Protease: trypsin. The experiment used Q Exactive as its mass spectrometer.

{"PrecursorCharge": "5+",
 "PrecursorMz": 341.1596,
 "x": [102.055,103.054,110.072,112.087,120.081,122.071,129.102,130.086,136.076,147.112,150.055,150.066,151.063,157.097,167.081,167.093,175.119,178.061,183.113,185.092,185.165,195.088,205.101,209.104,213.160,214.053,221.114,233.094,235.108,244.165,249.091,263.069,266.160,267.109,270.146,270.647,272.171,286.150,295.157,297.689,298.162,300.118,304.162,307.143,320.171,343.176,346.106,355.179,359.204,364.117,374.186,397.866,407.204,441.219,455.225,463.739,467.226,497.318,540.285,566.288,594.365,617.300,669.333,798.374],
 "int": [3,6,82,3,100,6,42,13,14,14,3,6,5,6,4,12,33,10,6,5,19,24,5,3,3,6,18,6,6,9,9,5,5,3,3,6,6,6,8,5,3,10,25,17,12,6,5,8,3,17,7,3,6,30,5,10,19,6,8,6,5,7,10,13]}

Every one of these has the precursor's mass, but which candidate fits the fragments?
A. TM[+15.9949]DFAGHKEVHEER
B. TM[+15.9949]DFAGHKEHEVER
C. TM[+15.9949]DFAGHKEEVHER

Select C (TM[+15.9949]DFAGHKEEVHER).

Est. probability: 99%
Fragment matches: 102.055: immonium E | 110.072: immonium H | 112.087: immonium R-NH3 | 120.081: immonium F | 167.093: int. GH-CO | 175.119: y_1 | 185.092: b_2-CH4SO | 195.088: int. GH | 221.114: y_3++ | 249.091: b_2 | 263.069: int. M[+15.9949]D | 266.160: int. HK | 267.109: int. HE | 270.647: y_4++ | 286.150: y_2-H2O | 300.118: b_3-CH4SO | 304.162: y_2 | 346.106: b_3-H2O | 355.179: y_8+++ | 364.117: b_3 | 374.186: y_9+++ | 397.866: y_10+++ | 441.219: y_3 | 455.225: y_7-NH3++ | 463.739: y_7++ | 540.285: y_4 | 669.333: y_5 | 798.374: y_6